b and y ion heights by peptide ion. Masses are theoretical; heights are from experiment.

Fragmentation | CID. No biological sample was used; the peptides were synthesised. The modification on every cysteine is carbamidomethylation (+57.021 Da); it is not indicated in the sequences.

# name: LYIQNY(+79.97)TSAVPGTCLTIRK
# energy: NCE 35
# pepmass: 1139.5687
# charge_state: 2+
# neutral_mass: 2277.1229
MZ 517.346 | abundance 1 | label y4; MZ 790.460 | abundance 2 | label y6; MZ 875.370 | abundance 2 | label b6; MZ 880.924 | abundance 1 | label y15²⁺; MZ 948.530 | abundance 3 | label y8; MZ 976.418 | abundance 1 | label b7; MZ 1001.495 | abundance 6 | label y17²⁺; MZ 1045.582 | abundance 100 | label y9; MZ 1063.450 | abundance 1 | label b8; MZ 1066.516 | abundance 2 | label b18²⁺
MZ 1083.027 | abundance 3 | label y18²⁺; MZ 1144.651 | abundance 2 | label y10; MZ 1215.688 | abundance 9 | label y11; MZ 1233.555 | abundance 19 | label b10; MZ 1302.720 | abundance 4 | label y12; MZ 1403.767 | abundance 5 | label y13; MZ 1646.797 | abundance 1 | label y14

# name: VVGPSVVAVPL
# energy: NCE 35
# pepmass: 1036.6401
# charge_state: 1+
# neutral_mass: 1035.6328
MZ 539.319 | abundance 3 | label b6; MZ 638.387 | abundance 2 | label b7; MZ 709.424 | abundance 20 | label b8; MZ 808.493 | abundance 100 | label b9; MZ 838.503 | abundance 1 | label y9; MZ 905.545 | abundance 2 | label b10

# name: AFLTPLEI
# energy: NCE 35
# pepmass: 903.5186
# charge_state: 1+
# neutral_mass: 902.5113
MZ 374.229 | abundance 2 | label y3; MZ 433.245 | abundance 4 | label b4; MZ 471.281 | abundance 100 | label y4; MZ 530.297 | abundance 2 | label b5; MZ 572.329 | abundance 20 | label y5; MZ 643.381 | abundance 10 | label b6; MZ 685.413 | abundance 13 | label y6; MZ 772.424 | abundance 64 | label b7

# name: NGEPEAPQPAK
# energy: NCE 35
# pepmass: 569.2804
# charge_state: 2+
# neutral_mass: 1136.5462
MZ 172.072 | abundance 6 | label b2; MZ 301.114 | abundance 39 | label b3; MZ 315.203 | abundance 5 | label y3; MZ 419.227 | abundance 18 | label y8²⁺; MZ 483.748 | abundance 2 | label y9²⁺; MZ 540.314 | abundance 6 | label y5; MZ 598.247 | abundance 3 | label b6; MZ 611.351 | abundance 2 | label y6; MZ 823.358 | abundance 4 | label b8; MZ 837.446 | abundance 100 | label y8
MZ 991.448 | abundance 1 | label b10

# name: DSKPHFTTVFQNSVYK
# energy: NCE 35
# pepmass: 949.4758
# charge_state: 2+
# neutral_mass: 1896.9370
MZ 310.176 | abundance 4 | label y2; MZ 409.245 | abundance 1 | label y3; MZ 496.277 | abundance 2 | label y4; MZ 565.273 | abundance 3 | label b5; MZ 610.320 | abundance 4 | label y5; MZ 701.841 | abundance 1 | label b12²⁺; MZ 712.341 | abundance 5 | label b6; MZ 735.872 | abundance 9 | label y12²⁺; MZ 738.378 | abundance 5 | label y6; MZ 745.357 | abundance 3 | label b13²⁺
MZ 784.399 | abundance 59 | label y13²⁺; MZ 794.891 | abundance 7 | label b14²⁺; MZ 813.389 | abundance 3 | label b7; MZ 848.446 | abundance 11 | label y14²⁺; MZ 876.423 | abundance 9 | label b15²⁺; MZ 885.446 | abundance 36 | label y7; MZ 891.962 | abundance 100 | label y15²⁺; MZ 914.437 | abundance 3 | label b8; MZ 984.515 | abundance 8 | label y8; MZ 1013.505 | abundance 10 | label b9
MZ 1085.563 | abundance 16 | label y9; MZ 1160.573 | abundance 6 | label b10; MZ 1186.610 | abundance 35 | label y10; MZ 1288.632 | abundance 4 | label b11; MZ 1333.679 | abundance 27 | label y11; MZ 1402.675 | abundance 3 | label b12; MZ 1470.738 | abundance 7 | label y12; MZ 1489.707 | abundance 2 | label b13; MZ 1567.790 | abundance 43 | label y13; MZ 1588.775 | abundance 8 | label b14
MZ 1751.839 | abundance 1 | label b15

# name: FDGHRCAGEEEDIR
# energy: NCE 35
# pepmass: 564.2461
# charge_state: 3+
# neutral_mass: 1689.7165
MZ 175.119 | abundance 2 | label y1; MZ 263.103 | abundance 1 | label b2; MZ 288.203 | abundance 44 | label y2; MZ 422.680 | abundance 3 | label b7²⁺; MZ 451.190 | abundance 1 | label b8²⁺; MZ 457.183 | abundance 2 | label b4; MZ 515.712 | abundance 7 | label b9²⁺; MZ 532.273 | abundance 3 | label y4; MZ 580.233 | abundance 4 | label b10²⁺; MZ 613.284 | abundance 1 | label b5
MZ 617.778 | abundance 4 | label y10²⁺; MZ 644.754 | abundance 3 | label b11²⁺; MZ 661.315 | abundance 4 | label y5; MZ 686.307 | abundance 2 | label y11²⁺; MZ 702.268 | abundance 100 | label b12²⁺; MZ 714.818 | abundance 11 | label y12²⁺; MZ 758.810 | abundance 1 | label b13²⁺; MZ 772.331 | abundance 4 | label y13²⁺; MZ 790.358 | abundance 1 | label y6; MZ 844.352 | abundance 1 | label b7
MZ 847.379 | abundance 2 | label y7

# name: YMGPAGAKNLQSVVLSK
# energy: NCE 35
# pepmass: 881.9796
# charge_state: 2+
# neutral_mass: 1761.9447
MZ 347.229 | abundance 9 | label y3; MZ 445.713 | abundance 1 | label b9²⁺; MZ 446.297 | abundance 11 | label y4; MZ 502.255 | abundance 4 | label b10²⁺; MZ 520.222 | abundance 4 | label b5; MZ 545.366 | abundance 3 | label y5; MZ 566.284 | abundance 2 | label b11²⁺; MZ 577.244 | abundance 2 | label b6; MZ 609.800 | abundance 1 | label b12²⁺; MZ 622.372 | abundance 3 | label y12²⁺
MZ 632.398 | abundance 9 | label y6; MZ 648.281 | abundance 5 | label b7; MZ 659.335 | abundance 6 | label b13²⁺; MZ 706.417 | abundance 17 | label y14²⁺; MZ 708.869 | abundance 5 | label b14²⁺; MZ 734.928 | abundance 61 | label y15²⁺; MZ 760.456 | abundance 4 | label y7; MZ 765.411 | abundance 3 | label b15²⁺; MZ 776.376 | abundance 100 | label b8; MZ 800.448 | abundance 8 | label y16²⁺
MZ 808.927 | abundance 8 | label b16²⁺; MZ 873.540 | abundance 29 | label y8; MZ 987.583 | abundance 17 | label y9; MZ 1003.503 | abundance 5 | label b10; MZ 1115.678 | abundance 12 | label y10; MZ 1131.562 | abundance 7 | label b11; MZ 1186.715 | abundance 7 | label y11; MZ 1218.594 | abundance 3 | label b12; MZ 1243.737 | abundance 10 | label y12; MZ 1314.774 | abundance 1 | label y13
MZ 1317.662 | abundance 10 | label b13; MZ 1416.730 | abundance 16 | label b14; MZ 1468.848 | abundance 3 | label y15; MZ 1529.814 | abundance 9 | label b15; MZ 1599.889 | abundance 1 | label y16; MZ 1616.846 | abundance 2 | label b16

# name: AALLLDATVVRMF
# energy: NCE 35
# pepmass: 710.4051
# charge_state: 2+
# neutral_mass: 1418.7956
MZ 256.166 | abundance 2 | label b3; MZ 297.127 | abundance 15 | label y2; MZ 369.250 | abundance 5 | label b4; MZ 453.228 | abundance 25 | label y3; MZ 469.742 | abundance 1 | label y8²⁺; MZ 482.334 | abundance 7 | label b5; MZ 526.284 | abundance 5 | label y9²⁺; MZ 552.296 | abundance 26 | label y4; MZ 562.345 | abundance 100 | label b11²⁺; MZ 582.826 | abundance 1 | label y10²⁺
MZ 597.361 | abundance 28 | label b6; MZ 627.866 | abundance 19 | label b12²⁺; MZ 639.368 | abundance 19 | label y11²⁺; MZ 651.365 | abundance 36 | label y5; MZ 668.398 | abundance 7 | label b7; MZ 674.886 | abundance 7 | label y12²⁺; MZ 752.412 | abundance 8 | label y6; MZ 769.445 | abundance 7 | label b8; MZ 823.449 | abundance 3 | label y7; MZ 868.514 | abundance 8 | label b9
MZ 938.476 | abundance 9 | label y8; MZ 967.582 | abundance 16 | label b10; MZ 1051.560 | abundance 5 | label y9; MZ 1123.683 | abundance 49 | label b11; MZ 1254.724 | abundance 5 | label b12

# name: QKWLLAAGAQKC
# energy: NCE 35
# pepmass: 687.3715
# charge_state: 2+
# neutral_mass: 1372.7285
MZ 307.143 | abundance 8 | label y2; MZ 353.171 | abundance 5 | label y7²⁺; MZ 370.726 | abundance 5 | label b6²⁺; MZ 435.202 | abundance 5 | label y3; MZ 443.240 | abundance 5 | label b3; MZ 470.274 | abundance 5 | label b9²⁺; MZ 506.239 | abundance 10 | label y4; MZ 534.303 | abundance 5 | label b10²⁺; MZ 556.324 | abundance 10 | label b4; MZ 559.295 | abundance 5 | label y10²⁺
MZ 563.261 | abundance 36 | label y5; MZ 598.351 | abundance 64 | label b11²⁺; MZ 623.342 | abundance 13 | label y11²⁺; MZ 634.298 | abundance 54 | label y6; MZ 669.408 | abundance 100 | label b5; MZ 705.335 | abundance 28 | label y7; MZ 740.445 | abundance 10 | label b6; MZ 811.482 | abundance 10 | label b7; MZ 818.419 | abundance 23 | label y8; MZ 868.504 | abundance 5 | label b8
MZ 931.503 | abundance 26 | label y9; MZ 939.541 | abundance 5 | label b9; MZ 1067.600 | abundance 28 | label b10; MZ 1117.582 | abundance 31 | label y10; MZ 1195.695 | abundance 23 | label b11

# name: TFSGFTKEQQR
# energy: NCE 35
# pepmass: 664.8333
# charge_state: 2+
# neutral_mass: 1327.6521
MZ 249.123 | abundance 10 | label b2; MZ 303.178 | abundance 53 | label y2; MZ 336.155 | abundance 4 | label b3; MZ 344.690 | abundance 4 | label y5²⁺; MZ 385.198 | abundance 6 | label b7²⁺; MZ 393.177 | abundance 6 | label b4; MZ 395.214 | abundance 8 | label y6²⁺; MZ 431.236 | abundance 20 | label y3; MZ 468.749 | abundance 14 | label y7²⁺; MZ 497.259 | abundance 24 | label y8²⁺
MZ 513.748 | abundance 6 | label b9²⁺; MZ 540.775 | abundance 100 | label y9²⁺; MZ 560.279 | abundance 51 | label y4; MZ 614.309 | abundance 29 | label y10²⁺; MZ 641.293 | abundance 24 | label b6; MZ 688.374 | abundance 22 | label y5; MZ 769.388 | abundance 10 | label b7; MZ 789.421 | abundance 55 | label y6; MZ 898.430 | abundance 6 | label b8; MZ 936.490 | abundance 12 | label y7
MZ 993.511 | abundance 18 | label y8; MZ 1026.489 | abundance 18 | label b9; MZ 1080.543 | abundance 29 | label y9; MZ 1154.548 | abundance 16 | label b10

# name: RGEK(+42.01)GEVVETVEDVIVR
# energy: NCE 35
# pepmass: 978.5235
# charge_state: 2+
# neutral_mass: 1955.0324
MZ 343.172 | abundance 4 | label b3; MZ 387.271 | abundance 2 | label y3; MZ 486.340 | abundance 66 | label y4; MZ 513.278 | abundance 3 | label b4; MZ 530.288 | abundance 2 | label y9²⁺; MZ 564.288 | abundance 3 | label b10²⁺; MZ 570.299 | abundance 3 | label b5; MZ 579.822 | abundance 2 | label y10²⁺; MZ 601.367 | abundance 19 | label y5; MZ 613.822 | abundance 3 | label b11²⁺
MZ 629.356 | abundance 1 | label y11²⁺; MZ 678.344 | abundance 2 | label b12²⁺; MZ 699.342 | abundance 14 | label b6; MZ 722.388 | abundance 2 | label y13²⁺; MZ 730.409 | abundance 4 | label y6; MZ 735.857 | abundance 5 | label b13²⁺; MZ 785.391 | abundance 5 | label b14²⁺; MZ 798.410 | abundance 12 | label b7; MZ 807.441 | abundance 3 | label y14²⁺; MZ 829.478 | abundance 6 | label y7
MZ 891.468 | abundance 2 | label b16²⁺; MZ 897.479 | abundance 17 | label b8; MZ 900.473 | abundance 3 | label y16²⁺; MZ 930.525 | abundance 27 | label y8; MZ 1026.521 | abundance 26 | label b9; MZ 1059.568 | abundance 8 | label y9; MZ 1127.569 | abundance 6 | label b10; MZ 1158.636 | abundance 10 | label y10; MZ 1226.638 | abundance 8 | label b11; MZ 1257.705 | abundance 19 | label y11
MZ 1355.680 | abundance 26 | label b12; MZ 1386.747 | abundance 2 | label y12; MZ 1443.769 | abundance 5 | label y13; MZ 1470.707 | abundance 100 | label b13; MZ 1569.776 | abundance 10 | label b14; MZ 1613.875 | abundance 11 | label y14; MZ 1682.859 | abundance 8 | label b15; MZ 1742.917 | abundance 2 | label y15; MZ 1781.928 | abundance 15 | label b16; MZ 1799.938 | abundance 5 | label y16

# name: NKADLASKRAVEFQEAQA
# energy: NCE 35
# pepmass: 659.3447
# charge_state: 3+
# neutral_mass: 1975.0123
MZ 218.114 | abundance 3 | label y2; MZ 429.209 | abundance 3 | label b4; MZ 577.836 | abundance 12 | label b11²⁺; MZ 613.330 | abundance 3 | label b6; MZ 642.357 | abundance 10 | label b12²⁺; MZ 693.320 | abundance 1 | label y6; MZ 715.891 | abundance 9 | label b13²⁺; MZ 774.412 | abundance 4 | label y14²⁺; MZ 779.920 | abundance 23 | label b14²⁺; MZ 822.363 | abundance 6 | label y7
MZ 831.926 | abundance 6 | label y15²⁺; MZ 844.442 | abundance 42 | label b15²⁺; MZ 867.444 | abundance 25 | label y16²⁺; MZ 879.960 | abundance 100 | label b16²⁺; MZ 943.990 | abundance 12 | label b17²⁺

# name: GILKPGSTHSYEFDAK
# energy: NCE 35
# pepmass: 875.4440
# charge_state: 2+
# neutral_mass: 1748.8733
MZ 284.197 | abundance 3 | label b3; MZ 333.177 | abundance 2 | label y3; MZ 412.292 | abundance 2 | label b4; MZ 480.245 | abundance 6 | label y4; MZ 566.366 | abundance 1 | label b6; MZ 609.288 | abundance 2 | label y5; MZ 621.275 | abundance 2 | label y11²⁺; MZ 635.825 | abundance 2 | label b12²⁺; MZ 669.802 | abundance 9 | label y12²⁺; MZ 709.359 | abundance 2 | label b13²⁺
MZ 733.849 | abundance 19 | label y13²⁺; MZ 754.446 | abundance 3 | label b8; MZ 766.873 | abundance 26 | label b14²⁺; MZ 772.351 | abundance 4 | label y6; MZ 790.391 | abundance 12 | label y14²⁺; MZ 802.391 | abundance 13 | label b15²⁺; MZ 846.933 | abundance 2 | label y15²⁺; MZ 859.383 | abundance 9 | label y7; MZ 891.505 | abundance 3 | label b9; MZ 978.537 | abundance 4 | label b10
MZ 996.442 | abundance 4 | label y8; MZ 1097.490 | abundance 2 | label y9; MZ 1141.600 | abundance 4 | label b11; MZ 1184.522 | abundance 2 | label y10; MZ 1241.543 | abundance 4 | label y11; MZ 1270.643 | abundance 6 | label b12; MZ 1338.596 | abundance 100 | label y12; MZ 1417.711 | abundance 2 | label b13; MZ 1466.691 | abundance 3 | label y13; MZ 1532.738 | abundance 12 | label b14

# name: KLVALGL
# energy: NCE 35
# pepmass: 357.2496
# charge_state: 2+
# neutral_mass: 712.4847
MZ 132.102 | abundance 14 | label y1; MZ 189.123 | abundance 58 | label y2; MZ 242.186 | abundance 10 | label b2; MZ 291.702 | abundance 2 | label b6²⁺; MZ 302.207 | abundance 12 | label y3; MZ 341.255 | abundance 45 | label b3; MZ 373.245 | abundance 49 | label y4; MZ 412.292 | abundance 16 | label b4; MZ 472.313 | abundance 14 | label y5; MZ 525.376 | abundance 100 | label b5
MZ 582.397 | abundance 46 | label b6